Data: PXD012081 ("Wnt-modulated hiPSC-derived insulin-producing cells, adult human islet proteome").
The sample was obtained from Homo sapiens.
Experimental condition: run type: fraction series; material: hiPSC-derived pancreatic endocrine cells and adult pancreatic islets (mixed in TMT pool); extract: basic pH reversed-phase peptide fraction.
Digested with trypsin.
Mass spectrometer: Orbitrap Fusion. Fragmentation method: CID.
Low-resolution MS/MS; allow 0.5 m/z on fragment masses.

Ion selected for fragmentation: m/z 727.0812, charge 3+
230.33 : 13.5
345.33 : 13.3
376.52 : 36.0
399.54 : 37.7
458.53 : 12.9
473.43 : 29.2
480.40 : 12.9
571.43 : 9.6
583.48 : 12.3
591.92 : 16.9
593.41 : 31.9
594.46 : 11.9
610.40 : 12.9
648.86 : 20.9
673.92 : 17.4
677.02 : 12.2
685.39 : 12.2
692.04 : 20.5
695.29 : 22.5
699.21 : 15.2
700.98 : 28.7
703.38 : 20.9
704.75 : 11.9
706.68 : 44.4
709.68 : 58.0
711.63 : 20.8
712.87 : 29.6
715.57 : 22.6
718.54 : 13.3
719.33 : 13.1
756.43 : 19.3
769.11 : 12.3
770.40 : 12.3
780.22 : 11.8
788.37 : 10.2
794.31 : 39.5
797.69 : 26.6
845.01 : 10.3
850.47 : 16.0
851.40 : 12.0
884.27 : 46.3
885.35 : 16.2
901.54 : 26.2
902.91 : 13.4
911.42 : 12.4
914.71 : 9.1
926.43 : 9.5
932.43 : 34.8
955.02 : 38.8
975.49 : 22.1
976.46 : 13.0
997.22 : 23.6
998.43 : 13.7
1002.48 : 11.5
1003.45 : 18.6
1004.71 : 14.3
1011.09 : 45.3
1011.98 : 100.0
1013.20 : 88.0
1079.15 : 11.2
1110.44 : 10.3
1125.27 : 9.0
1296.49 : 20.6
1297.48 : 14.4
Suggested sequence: [TMT6plex]-SYLYQLQQEAPRPK[TMT6plex] (prob. 99%)
Formula: C94[13C]8H161N23[15N]2O27
Monoisotopic mass: 2178.2203 Da
Precursor error: +0.7 ppm
Intensity explained: 29%
Bonds covered: 10 of 13
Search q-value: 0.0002
Source protein: Beta-chimaerin (CHN2, P52757)
Species: Homo sapiens
Measured neutral mass: 2178.222 Da
Assignments: 376.52 is y_1 +K[TMT6plex] | 473.43 is y_2 +P | 797.69 is y_5 +APR | 399.54 is y_5++ | 926.43 is y_6 +E | 591.92 is y_8++ +QQ | 648.86 is y_9++ +L | 712.87 is y_10++ +Q | 794.31 is y_11++ +Y | 850.47 is y_12++ +L | 932.43 is y_13++ +Y | 480.40 is b_2 +[TMT6plex]-SY | 593.41 is b_3 +L | 756.43 is b_4 +Y | 692.04 is b_9++ | 902.91 is b_13++ | 718.54 is b_10-H2O++ | 594.46 is b_3 isotope